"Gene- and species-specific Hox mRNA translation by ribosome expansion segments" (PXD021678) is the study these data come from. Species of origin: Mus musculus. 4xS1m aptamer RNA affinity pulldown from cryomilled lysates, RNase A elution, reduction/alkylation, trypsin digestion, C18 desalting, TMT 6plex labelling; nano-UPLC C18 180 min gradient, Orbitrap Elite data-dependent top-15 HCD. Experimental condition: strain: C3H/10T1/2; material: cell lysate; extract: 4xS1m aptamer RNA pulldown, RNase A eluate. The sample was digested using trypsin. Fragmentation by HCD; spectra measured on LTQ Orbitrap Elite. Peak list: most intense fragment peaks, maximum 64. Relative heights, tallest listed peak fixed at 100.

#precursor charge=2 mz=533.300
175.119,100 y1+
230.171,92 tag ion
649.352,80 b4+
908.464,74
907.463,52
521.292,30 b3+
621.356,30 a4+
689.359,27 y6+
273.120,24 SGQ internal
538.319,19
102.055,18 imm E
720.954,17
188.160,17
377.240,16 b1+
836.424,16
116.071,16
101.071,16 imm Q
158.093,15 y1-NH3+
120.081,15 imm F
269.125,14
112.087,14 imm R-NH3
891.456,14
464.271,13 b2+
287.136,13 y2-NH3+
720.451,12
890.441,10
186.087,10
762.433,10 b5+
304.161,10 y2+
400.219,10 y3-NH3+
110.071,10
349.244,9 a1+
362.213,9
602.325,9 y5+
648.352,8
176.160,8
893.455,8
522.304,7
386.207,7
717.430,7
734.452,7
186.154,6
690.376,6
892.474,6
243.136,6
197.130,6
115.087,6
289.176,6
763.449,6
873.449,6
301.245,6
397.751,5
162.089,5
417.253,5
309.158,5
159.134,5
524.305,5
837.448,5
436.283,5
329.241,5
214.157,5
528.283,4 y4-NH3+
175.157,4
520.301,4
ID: [TMT6plex]-FSGQIER
Probability: 99%
Calculated mass: 1064.5817 Da | Explained intensity: 55% | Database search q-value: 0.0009 | Source protein: Periodic tryptophan protein 1 homolog (Pwp1, Q99LL5) | Residues: 340-346